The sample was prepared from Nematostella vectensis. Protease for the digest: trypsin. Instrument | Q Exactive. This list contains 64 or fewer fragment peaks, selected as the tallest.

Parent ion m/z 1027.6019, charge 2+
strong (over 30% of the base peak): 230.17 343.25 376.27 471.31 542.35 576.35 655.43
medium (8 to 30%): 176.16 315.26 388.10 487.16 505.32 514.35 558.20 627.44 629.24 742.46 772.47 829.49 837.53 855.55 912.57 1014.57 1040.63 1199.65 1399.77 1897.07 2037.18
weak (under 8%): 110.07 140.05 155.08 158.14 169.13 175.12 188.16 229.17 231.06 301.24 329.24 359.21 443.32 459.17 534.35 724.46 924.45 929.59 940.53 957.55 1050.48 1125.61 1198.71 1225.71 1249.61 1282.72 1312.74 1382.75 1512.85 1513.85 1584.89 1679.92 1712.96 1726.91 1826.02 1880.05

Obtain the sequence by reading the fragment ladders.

For the precursor at m/z 1027.6019 in charge state 2+, the neutral mass is 2053.189 Da.

With water plus a proton (19.018) as the starting point, the y ladder from the C-terminus reads:
y1 376.27: +357.25 = K(+229.16)
y2 505.32: +129.05 = E
y3 576.35: +71.03 = A
y5 772.47: +196.12 = a gap that fits P + V (order open)
y6 829.49: +57.02 = G
y7 957.55: +128.06 = Q
y8 1014.57: +57.02 = G
y10 1199.65: +185.08 = a gap that fits A + N, or G + Q (order open)
y11 1312.74: +113.09 = L/I
y12 1399.77: +87.03 = S
y13 1512.85: +113.08 = L/I
From the last y ion to the whole peptide (MH+): 541.35 = possibly R + R, after taking off the terminal +229.16

b series, N-terminal end first, starting from the mass of a proton (1.007):
b1 343.25: +342.24 = L/I with the terminal +229.16
b2 471.31: +128.06 = Q
b3 542.35: +71.04 = A
b4 655.43: +113.08 = L/I
b5 742.46: +87.03 = S
b6 855.55: +113.09 = L/I
b7 912.57: +57.02 = G
b8 1040.63: +128.06 = Q
b10 1225.71: +185.08 = a gap that fits A + N, or G + Q (order open)
b11 1282.72: +57.01 = G

These singly charged ions give only part of the sequence: (tmt)-LQALSLGQGQG<196.12>AEK(tmt). Mass does not tell L from I, so L stands for either.

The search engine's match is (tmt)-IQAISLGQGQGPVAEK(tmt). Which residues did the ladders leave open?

196.12 = PV (calculated 196.121)
Total: 2053.194 Da calculated, 2053.189 Da from the precursor.

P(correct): 99%
Ions assigned: 155.08 = int GP; 230.17 = whole tag; 315.26 = a1; 343.25 = b1; 376.27 = y1; 443.32 = a2; 471.31 = b2; 505.32 = y2; 514.35 = a3; 542.35 = b3; 576.35 = y3; 627.44 = a4; 655.43 = b4; 724.46 = b5-H2O; 742.46 = b5; 772.47 = y5; 829.49 = y6; 837.53 = b6-H2O; 855.55 = b6; 912.57 = b7; 940.53 = y7-NH3; 957.55 = y7; 1014.57 = y8; 1040.63 = b8; 1125.61 = y9-NH3; 1199.65 = y10; 1225.71 = b10; 1282.72 = b11; 1312.74 = y11; 1382.75 = y12-NH3; 1399.77 = y12; 1512.85 = y13